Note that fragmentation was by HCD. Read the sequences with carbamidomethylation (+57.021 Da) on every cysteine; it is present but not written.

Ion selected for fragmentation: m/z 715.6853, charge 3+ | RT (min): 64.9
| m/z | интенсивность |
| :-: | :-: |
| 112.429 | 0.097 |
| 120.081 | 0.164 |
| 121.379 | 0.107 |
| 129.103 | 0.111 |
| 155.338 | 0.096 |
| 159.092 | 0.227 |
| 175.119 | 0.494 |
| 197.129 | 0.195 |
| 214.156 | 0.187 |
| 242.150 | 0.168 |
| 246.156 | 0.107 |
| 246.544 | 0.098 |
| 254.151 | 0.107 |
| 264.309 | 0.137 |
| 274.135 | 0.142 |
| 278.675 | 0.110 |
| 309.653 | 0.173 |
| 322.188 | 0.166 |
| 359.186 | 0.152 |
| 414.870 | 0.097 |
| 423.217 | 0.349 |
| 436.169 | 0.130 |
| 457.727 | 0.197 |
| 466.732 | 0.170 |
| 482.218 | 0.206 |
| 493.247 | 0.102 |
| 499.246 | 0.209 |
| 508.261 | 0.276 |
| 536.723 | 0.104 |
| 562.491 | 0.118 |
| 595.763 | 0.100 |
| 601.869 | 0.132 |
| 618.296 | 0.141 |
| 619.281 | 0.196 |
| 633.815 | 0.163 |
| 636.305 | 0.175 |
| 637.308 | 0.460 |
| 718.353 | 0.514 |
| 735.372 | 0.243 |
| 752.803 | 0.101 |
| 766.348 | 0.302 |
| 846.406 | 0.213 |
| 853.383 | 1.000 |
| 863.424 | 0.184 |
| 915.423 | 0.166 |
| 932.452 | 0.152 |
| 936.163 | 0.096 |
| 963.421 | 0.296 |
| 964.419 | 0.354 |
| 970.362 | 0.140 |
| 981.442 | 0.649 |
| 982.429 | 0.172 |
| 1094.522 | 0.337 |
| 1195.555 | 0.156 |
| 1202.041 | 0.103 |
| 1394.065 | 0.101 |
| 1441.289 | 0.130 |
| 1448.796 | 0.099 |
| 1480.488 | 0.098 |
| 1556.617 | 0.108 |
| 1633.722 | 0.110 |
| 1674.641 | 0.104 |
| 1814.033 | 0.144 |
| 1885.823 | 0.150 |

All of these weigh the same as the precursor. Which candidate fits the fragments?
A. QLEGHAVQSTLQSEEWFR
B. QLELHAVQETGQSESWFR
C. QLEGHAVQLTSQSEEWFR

Final answer: A, QLEGHAVQSTLQSEEWFR.

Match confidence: firm
Assigned peaks:
120.081	imm. F
159.092	imm. W
175.119	y1
214.156	a2
242.150	b2
274.135	b5-H2O²⁺
309.653	b6-H2O²⁺
322.188	y2
359.186	b7-H2O²⁺
423.217	b8-H2O²⁺
466.732	b9-H2O²⁺
482.218	y7-H2O²⁺
508.261	y3
618.296	b6-H2O
619.281	b6-NH3
636.305	b6
637.308	y4
718.353	b7-NH3
735.372	b7
766.348	y5
846.406	b8-NH3
853.383	y6
863.424	b8
932.452	b9-H2O
963.421	y7-H2O
964.419	y7-NH3
981.442	y7
1094.522	y8
1195.555	y9